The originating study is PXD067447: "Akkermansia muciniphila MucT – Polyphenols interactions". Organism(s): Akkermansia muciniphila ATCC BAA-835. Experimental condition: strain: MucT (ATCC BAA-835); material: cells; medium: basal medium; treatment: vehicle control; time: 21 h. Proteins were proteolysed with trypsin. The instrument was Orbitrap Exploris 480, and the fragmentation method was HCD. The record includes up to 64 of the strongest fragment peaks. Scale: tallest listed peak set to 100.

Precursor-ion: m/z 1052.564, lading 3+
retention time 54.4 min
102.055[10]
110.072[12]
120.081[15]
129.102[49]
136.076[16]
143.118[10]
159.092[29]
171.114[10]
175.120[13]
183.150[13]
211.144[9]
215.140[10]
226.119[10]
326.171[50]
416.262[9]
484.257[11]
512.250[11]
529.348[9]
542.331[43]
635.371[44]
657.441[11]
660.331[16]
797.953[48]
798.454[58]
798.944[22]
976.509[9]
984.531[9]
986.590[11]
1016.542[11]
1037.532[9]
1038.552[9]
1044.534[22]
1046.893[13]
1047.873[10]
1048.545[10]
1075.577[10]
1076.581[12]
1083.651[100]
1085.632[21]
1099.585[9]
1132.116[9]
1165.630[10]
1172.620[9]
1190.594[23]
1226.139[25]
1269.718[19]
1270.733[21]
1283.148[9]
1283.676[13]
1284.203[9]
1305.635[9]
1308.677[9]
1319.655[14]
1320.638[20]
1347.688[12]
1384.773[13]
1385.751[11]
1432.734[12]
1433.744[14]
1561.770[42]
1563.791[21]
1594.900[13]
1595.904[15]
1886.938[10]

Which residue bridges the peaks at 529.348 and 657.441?
Spacing 128.093 -> lysine (K), residue mass 128.095.

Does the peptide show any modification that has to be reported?
The answer is no.

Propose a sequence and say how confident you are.
1. ITDYAERLIDELEPLDWPESIKLLQR - 99%

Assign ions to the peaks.
* 102.06 = imm. E
* 136.08 = imm. Y
* 159.09 = imm. W
* 175.12 = y1
* 183.15 = internal PL-CO
* 211.14 = internal PL
* 215.14 = b2
* 326.17 = internal PLD
* 416.26 = y3
* 512.25 = internal PLDW
* 529.35 = y4
* 542.33 = y9²⁺
* 635.37 = y10²⁺
* 657.44 = y5
* 660.33 = b11²⁺
* 797.95 = y13²⁺
* 798.45 = y13²⁺ isotope
* 986.59 = y8
* 1046.89 = p-NH3³⁺
* 1075.58 = b9
* 1076.58 = b9 isotope
* 1083.65 = y9
* 1190.59 = b10
* 1269.72 = y10
* 1305.64 = b22-NH3²⁺
* 1319.66 = b11
* 1384.77 = y11
* 1432.73 = b12
* 1433.74 = b12 isotope
* 1561.77 = b13
* 1594.90 = y13
* 1595.90 = y13 isotope
* 1886.94 = b16

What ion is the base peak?
m/z 1083.651 is y9: the last 9 residues (PESIKLLQR), charge 1+.

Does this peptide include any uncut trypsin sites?
2, located after R7 and K22.